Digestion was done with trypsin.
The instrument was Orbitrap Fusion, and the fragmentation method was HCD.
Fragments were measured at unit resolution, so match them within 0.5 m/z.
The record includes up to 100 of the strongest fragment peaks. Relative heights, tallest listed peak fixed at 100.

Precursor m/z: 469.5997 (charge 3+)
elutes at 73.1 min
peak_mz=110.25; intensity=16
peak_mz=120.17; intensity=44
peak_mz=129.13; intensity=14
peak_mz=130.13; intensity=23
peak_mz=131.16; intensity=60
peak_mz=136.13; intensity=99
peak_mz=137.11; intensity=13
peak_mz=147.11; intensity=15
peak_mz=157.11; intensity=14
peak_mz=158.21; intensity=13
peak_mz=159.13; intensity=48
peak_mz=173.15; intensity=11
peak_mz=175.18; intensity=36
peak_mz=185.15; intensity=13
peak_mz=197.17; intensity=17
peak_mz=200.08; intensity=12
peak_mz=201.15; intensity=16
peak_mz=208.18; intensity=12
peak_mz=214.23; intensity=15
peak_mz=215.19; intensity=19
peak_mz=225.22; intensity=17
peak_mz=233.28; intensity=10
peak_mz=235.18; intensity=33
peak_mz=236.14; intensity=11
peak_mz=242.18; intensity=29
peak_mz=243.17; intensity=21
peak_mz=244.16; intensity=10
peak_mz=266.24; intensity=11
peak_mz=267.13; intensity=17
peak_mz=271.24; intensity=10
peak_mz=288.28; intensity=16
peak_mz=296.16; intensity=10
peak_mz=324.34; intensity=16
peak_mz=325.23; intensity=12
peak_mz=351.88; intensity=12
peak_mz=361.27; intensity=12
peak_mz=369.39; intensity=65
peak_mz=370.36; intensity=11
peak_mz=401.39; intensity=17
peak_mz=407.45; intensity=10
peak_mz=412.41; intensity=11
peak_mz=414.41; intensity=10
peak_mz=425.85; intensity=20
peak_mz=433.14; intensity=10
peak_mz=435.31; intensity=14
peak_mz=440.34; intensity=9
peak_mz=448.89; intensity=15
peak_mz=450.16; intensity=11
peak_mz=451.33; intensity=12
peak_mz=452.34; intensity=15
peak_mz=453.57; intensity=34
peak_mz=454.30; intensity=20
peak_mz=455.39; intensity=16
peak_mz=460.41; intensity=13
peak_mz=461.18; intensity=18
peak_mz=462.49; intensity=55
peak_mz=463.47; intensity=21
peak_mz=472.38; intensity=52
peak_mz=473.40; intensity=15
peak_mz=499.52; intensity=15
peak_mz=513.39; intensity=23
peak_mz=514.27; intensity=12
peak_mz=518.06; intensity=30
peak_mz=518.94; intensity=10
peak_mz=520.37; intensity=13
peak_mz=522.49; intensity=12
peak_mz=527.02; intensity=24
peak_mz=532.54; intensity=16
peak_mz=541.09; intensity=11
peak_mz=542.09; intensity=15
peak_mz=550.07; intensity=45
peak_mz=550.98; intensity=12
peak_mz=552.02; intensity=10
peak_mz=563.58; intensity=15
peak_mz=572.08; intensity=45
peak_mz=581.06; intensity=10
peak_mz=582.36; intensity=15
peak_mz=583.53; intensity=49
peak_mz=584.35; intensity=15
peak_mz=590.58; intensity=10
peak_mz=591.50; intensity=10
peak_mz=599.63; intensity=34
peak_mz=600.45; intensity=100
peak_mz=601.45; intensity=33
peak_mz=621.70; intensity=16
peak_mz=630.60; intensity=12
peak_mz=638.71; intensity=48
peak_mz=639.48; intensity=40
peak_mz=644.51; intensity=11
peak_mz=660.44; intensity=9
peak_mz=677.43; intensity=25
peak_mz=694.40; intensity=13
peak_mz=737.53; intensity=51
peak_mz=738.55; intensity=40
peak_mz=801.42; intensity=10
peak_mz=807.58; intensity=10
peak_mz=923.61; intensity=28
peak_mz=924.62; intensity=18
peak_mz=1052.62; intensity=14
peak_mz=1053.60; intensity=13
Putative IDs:
1. LQLEWHQALLR - high, 99%
Modifications: none | Theoretical neutral mass: 1405.7830 Da | Error: -4.1 ppm | Measured neutral mass: 1405.777 Da | Order not shown by the fragments: L1-Q2
Peak labels: 175.18 (y_1), 288.28 (y_2), 401.39 (y_3), 472.38 (y_4), 600.45 (y_5), 737.53 (y_6), 369.39 (y_6 2+), 923.61 (y_7), 462.49 (y_7 2+), 1052.62 (y_8), 527.02 (y_8 2+), 583.53 (y_9 2+), 242.18 (b_2), 271.24 (y_2-NH3), 225.22 (b_2-NH3), 214.23 (a_2), 110.25 (immonium H), 159.13 (immonium W), 473.40 (y_4 isotope), 601.45 (y_5 isotope), 924.62 (y_7 isotope)